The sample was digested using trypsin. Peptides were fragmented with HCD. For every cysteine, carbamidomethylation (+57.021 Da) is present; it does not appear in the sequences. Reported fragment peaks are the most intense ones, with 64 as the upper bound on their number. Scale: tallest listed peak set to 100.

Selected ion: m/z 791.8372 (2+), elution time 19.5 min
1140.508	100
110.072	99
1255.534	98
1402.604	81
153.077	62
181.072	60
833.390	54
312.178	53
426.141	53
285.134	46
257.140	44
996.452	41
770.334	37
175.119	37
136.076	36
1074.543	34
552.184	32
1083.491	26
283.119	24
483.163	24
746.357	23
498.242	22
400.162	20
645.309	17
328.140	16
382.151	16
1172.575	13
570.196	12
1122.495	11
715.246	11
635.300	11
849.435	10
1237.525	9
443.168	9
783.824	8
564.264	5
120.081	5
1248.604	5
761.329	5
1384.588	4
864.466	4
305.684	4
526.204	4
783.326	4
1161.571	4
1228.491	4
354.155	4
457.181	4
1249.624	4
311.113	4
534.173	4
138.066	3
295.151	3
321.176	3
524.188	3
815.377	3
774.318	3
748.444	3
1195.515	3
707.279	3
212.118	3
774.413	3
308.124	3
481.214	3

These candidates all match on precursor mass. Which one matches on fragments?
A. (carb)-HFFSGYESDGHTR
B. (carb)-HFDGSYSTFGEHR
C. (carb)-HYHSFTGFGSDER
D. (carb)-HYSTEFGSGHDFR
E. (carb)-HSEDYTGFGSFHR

Answer: B ((carb)-HFDGSYSTFGEHR).

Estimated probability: 90%
Annotation:
* 110.072 = imm. H
* 120.081 = imm. F
* 136.076 = imm. Y
* 153.077 = a1
* 175.119 = y1
* 181.072 = b1
* 295.151 = y2-NH3
* 308.124 = internal GSY
* 312.178 = y2
* 328.140 = b2
* 443.168 = b3
* 481.214 = y4-NH3
* 498.242 = y4
* 645.309 = y5
* 746.357 = y6
* 783.326 = prec-NH3 2+
* 815.377 = y7-H2O
* 833.390 = y7
* 996.452 = y8
* 1083.491 = y9
* 1122.495 = y10-H2O
* 1140.508 = y10
* 1237.525 = y11-H2O
* 1255.534 = y11
* 1384.588 = y12-H2O
* 1402.604 = y12